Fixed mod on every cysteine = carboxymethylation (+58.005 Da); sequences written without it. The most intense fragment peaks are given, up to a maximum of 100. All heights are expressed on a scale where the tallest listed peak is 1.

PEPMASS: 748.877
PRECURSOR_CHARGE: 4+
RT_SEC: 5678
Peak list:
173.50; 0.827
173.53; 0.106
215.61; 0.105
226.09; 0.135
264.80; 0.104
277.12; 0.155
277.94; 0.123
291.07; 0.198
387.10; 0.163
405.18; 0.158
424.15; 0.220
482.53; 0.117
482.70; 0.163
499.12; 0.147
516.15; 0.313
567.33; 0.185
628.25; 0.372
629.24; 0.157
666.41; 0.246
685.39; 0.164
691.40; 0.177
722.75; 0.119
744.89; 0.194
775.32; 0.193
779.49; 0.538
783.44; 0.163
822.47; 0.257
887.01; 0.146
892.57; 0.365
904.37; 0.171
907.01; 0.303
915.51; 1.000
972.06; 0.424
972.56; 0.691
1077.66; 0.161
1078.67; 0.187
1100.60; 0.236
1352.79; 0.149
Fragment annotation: 567.33 y(4), 666.41 y(5) +V, 779.49 y(6) +L, 892.57 y(7) +L, 1077.66 y(9) +NA, 1352.79 y(11) +FQ, 822.47 y(13)++ +YK, 887.01 y(14)++ +E, 915.51 y(15)++ +G, 972.06 y(16)++ +L, 1100.60 y(18)++ +EQ, 907.01 y(15)-NH3++, 226.09 b(2)-NH3, 387.10 b(3)-NH3, 516.15 b(4)-NH3, 628.25 b(5)-H2O, 629.24 b(5)-NH3, 775.32 b(6)-H2O, 904.37 b(7)-H2O, 277.12 FE internal, 291.07 CE internal, 405.18 FEQ internal, 972.56 y(16)++ 13C, 1078.67 y(9) 13C
Leading candidate: QNCELFEQLGEYKFQNALLVRYTK
Certainty: highly likely
Share of listed intensity explained: 72% | Bonds covered: 11 of 23 | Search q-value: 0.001 | Protein: Albumin (ALB, P02768) | Position in protein: 414-437 | Taxon: Homo sapiens | Neutral mass: 2991.479 Da

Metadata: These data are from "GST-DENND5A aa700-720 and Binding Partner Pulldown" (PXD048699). Organism: Rattus norvegicus. The protease here was trypsin. Acquisition instrument: Orbitrap Fusion.